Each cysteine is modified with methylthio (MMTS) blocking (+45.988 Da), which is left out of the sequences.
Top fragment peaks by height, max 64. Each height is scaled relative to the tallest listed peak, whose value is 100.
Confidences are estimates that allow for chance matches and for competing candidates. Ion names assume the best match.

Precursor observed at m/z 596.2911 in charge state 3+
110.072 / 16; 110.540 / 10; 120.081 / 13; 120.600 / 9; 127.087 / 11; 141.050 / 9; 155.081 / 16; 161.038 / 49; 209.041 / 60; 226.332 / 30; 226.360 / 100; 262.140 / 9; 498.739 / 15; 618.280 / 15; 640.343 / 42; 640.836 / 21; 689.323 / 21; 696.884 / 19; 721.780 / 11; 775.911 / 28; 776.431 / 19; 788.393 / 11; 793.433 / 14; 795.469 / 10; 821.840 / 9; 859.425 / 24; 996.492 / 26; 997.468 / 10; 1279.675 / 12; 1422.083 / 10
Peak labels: 262.140 [y2], 618.280 [y5], 689.323 [y6], 788.393 [y7], 859.425 [y8], 996.492 [y9], 498.739 [y9^2], 1279.675 [y12], 640.343 [y12^2], 696.884 [y13^2], 775.911 [y15^2], 209.041 [a2], 110.072 [immonium H]
Candidate sequences: {"SCGTIGLIHAVANNQDK": 0.99}
Theoretical neutral mass: 1785.8502 Da
Explained intensity: 46%
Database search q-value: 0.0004
Protein match: Ubiquitin carboxyl-terminal hydrolase isozyme L1 (UCHL1, P09936)
Specificity: one end was not made by the enzyme
Order not fixed by the main ion series: S1-C2, G3-T4, G6-I8, N13-Q15, D16-K17

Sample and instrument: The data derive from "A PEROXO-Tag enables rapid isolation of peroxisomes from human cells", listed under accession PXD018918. The sample was obtained from Homo sapiens. Conditions of this sample: strain: HEK293T; material: whole-cell lysate; extract: none (whole-cell digest); pool: Control-PEROXO and HA-PEROXO cells combined, high pH fractionated. The digestion used trypsin. Data acquired on Q Exactive HF-X.